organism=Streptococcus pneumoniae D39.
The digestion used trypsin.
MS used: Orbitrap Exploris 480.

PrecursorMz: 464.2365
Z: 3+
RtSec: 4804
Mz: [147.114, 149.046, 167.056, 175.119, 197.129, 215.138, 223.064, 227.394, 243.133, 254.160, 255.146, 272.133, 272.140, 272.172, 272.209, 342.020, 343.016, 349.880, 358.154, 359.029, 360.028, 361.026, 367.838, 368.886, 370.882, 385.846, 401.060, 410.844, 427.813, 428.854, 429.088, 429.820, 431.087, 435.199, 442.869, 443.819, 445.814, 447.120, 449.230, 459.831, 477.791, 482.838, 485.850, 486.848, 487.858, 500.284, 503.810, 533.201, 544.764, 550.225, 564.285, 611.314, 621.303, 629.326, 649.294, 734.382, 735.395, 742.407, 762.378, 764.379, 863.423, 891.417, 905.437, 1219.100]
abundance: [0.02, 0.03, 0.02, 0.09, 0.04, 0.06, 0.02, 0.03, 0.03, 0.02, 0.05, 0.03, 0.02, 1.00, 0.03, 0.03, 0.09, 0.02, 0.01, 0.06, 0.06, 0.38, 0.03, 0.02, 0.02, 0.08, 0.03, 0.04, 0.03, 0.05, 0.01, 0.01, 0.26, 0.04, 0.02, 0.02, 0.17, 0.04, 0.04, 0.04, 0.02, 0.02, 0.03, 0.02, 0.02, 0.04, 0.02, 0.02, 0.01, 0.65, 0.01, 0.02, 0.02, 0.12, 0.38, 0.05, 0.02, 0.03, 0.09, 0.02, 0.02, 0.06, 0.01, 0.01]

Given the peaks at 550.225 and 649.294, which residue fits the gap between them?
The gap is 99.069, which matches valine (V), residue mass 99.068.

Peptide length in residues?
The peptide has 11 residues.

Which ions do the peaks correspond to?
y1+ at 175.119; y2+ at 272.172; y4+ at 500.284; y5+ at 629.326; y6+ at 742.407; b3+ at 435.199; b4+ at 550.225; b5+ at 649.294; b6+ at 762.378; b7+ at 891.417; y2-H2O+ at 254.160; y2-NH3+ at 255.146; y5-H2O+ at 611.314; b4-NH3+ at 533.201; a5+ at 621.303; a6+ at 734.382; a7+ at 863.423; LE-CO internal at 215.138; LE internal at 243.133

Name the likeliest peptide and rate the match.
RYDDVLEIDPR
Match confidence: 0.99

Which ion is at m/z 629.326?
m/z 629.326 is identified as y5+, representing the last 5 residues (EIDPR), charge 1+.